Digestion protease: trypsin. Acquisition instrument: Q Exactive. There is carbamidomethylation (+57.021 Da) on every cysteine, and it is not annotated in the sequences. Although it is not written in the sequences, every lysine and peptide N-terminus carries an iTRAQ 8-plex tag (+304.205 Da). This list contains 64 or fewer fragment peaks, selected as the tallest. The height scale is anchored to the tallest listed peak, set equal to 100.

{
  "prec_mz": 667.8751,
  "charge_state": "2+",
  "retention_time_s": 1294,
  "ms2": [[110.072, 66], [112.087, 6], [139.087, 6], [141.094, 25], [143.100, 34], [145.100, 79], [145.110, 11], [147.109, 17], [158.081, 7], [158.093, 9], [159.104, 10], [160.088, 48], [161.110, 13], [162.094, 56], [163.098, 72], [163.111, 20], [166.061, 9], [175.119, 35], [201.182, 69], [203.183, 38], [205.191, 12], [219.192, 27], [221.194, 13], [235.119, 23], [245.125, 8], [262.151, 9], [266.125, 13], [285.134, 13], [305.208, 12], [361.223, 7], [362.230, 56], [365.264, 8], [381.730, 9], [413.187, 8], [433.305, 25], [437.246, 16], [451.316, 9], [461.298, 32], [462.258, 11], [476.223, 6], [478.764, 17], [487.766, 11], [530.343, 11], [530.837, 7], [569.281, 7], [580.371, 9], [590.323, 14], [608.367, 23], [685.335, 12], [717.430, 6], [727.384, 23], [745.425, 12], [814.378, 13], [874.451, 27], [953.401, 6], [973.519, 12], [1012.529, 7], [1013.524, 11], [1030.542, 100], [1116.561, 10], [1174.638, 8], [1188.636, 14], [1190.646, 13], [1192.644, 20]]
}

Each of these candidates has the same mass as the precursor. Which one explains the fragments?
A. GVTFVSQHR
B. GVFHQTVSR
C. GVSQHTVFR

B

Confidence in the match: secure
Matched peaks: immonium H at 110.072, immonium R-NH3 at 112.087, y_1-NH3 at 158.093, y_1 at 175.119, y_2-NH3 at 245.125, y_2 at 262.151, y_3 at 361.223, b_1 at 362.230, a_2 at 433.305, b_5(2+) at 437.246, b_2 at 461.298, b_6-H2O(2+) at 478.764, b_6(2+) at 487.766, a_3 at 580.371, y_5 at 590.323, b_3 at 608.367, a_4 at 717.430, y_6 at 727.384, b_4 at 745.425, y_7 at 874.451, y_8 at 973.519